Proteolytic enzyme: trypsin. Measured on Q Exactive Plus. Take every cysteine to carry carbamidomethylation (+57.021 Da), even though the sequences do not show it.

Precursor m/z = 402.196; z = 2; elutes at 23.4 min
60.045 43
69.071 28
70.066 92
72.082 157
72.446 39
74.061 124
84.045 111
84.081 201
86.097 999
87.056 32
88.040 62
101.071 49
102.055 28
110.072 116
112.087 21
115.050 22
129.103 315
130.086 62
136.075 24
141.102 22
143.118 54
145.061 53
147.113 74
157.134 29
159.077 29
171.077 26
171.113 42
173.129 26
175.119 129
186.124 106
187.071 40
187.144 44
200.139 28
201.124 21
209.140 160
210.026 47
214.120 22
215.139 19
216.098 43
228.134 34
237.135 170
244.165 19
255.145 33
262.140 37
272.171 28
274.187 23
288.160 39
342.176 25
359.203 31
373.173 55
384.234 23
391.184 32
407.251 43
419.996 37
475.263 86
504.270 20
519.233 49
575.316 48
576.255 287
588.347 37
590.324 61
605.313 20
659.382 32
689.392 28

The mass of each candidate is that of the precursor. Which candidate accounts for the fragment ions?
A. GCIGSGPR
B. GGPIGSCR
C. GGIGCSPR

Candidate C, GGIGCSPR.

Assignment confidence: 0.99
Matched peaks:
y1	175.119
y2	272.171
y3	359.203
y4	519.233
y5	576.255
b2	115.050
b3	228.134
y2-NH3	255.145
y3-NH3	342.176
a2	87.056
a3	200.139
immonium S	60.045
immonium P	70.066
immonium L/I	86.097
immonium R-NH3	112.087